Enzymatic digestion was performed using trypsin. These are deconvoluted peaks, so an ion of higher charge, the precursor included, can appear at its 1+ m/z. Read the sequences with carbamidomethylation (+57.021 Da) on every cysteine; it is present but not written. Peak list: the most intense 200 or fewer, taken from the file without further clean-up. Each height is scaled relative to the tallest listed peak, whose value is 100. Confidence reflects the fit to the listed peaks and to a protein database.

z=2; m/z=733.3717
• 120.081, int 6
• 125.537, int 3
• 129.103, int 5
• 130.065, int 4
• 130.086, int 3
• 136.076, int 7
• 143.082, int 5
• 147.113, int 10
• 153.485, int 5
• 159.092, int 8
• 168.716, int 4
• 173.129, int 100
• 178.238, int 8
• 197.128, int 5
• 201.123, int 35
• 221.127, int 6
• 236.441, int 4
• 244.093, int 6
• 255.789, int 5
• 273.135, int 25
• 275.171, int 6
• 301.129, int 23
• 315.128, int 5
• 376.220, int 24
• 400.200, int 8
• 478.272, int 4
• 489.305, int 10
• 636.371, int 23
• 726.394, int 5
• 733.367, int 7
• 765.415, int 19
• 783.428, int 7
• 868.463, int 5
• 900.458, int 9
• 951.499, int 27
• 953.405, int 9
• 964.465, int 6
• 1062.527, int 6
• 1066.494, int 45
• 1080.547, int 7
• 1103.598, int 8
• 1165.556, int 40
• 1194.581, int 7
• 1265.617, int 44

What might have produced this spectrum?
SIADQWEFLTQK (secure, 99%)

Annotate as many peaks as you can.
120.08 imm. F | 129.10 y1-H2O | 130.09 y1-NH3 | 147.11 y1 | 159.09 imm. W | 173.13 a2 | 201.12 b2 | 244.09 int DQ | 275.17 y2 | 315.13 int ADQ | 376.22 y3 | 489.31 y4 | 636.37 y5 | 733.37 prec²⁺ | 765.42 y6 | 951.50 y7 | 1062.53 y8-NH3 | 1194.58 y9 | 1265.62 y10

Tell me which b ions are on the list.
b2.

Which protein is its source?
Spectrin alpha chain isoform X1 (LOC118262349, A0A9R0DVP7, Spodoptera frugiperda), residues 1608 to 1619; the same sequence is also encoded elsewhere (other genes: 1).